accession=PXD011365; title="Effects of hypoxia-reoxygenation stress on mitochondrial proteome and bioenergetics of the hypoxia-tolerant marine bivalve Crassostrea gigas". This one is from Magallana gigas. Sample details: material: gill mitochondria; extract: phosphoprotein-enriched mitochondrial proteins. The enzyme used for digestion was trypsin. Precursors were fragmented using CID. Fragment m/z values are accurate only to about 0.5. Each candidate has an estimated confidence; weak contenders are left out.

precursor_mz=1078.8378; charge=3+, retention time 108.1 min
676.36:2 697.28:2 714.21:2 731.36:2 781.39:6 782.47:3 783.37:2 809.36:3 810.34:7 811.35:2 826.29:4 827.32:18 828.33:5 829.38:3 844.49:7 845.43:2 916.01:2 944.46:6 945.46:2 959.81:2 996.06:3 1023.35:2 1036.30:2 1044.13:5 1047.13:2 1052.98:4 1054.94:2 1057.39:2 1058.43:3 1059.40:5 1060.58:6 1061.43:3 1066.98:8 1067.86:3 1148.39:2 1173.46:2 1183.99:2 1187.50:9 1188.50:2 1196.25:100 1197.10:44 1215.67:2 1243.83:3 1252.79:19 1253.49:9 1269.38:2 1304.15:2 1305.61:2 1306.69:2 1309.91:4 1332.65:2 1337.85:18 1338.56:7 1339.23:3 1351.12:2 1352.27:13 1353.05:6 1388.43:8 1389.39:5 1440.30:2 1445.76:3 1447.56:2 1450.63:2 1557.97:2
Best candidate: C[+71.0371]GNNTGLIPSNYVDQNTEAIDYPLHEASK 35%
Marked peaks: 714.21: b7-NH3; 781.39: y7; 782.47: y7 isotope; 826.29: b8-H2O; 827.32: b8-NH3; 828.33: b8-NH3 isotope; 844.49: b8; 845.43: b8 isotope; 944.46: y8; 945.46: y8 isotope; 1059.40: y9; 1187.50: y21-NH3 2+ or y21-H2O 2+; 1196.25: y21 2+; 1252.79: y22 2+; 1337.85: y24 2+; 1388.43: y25 2+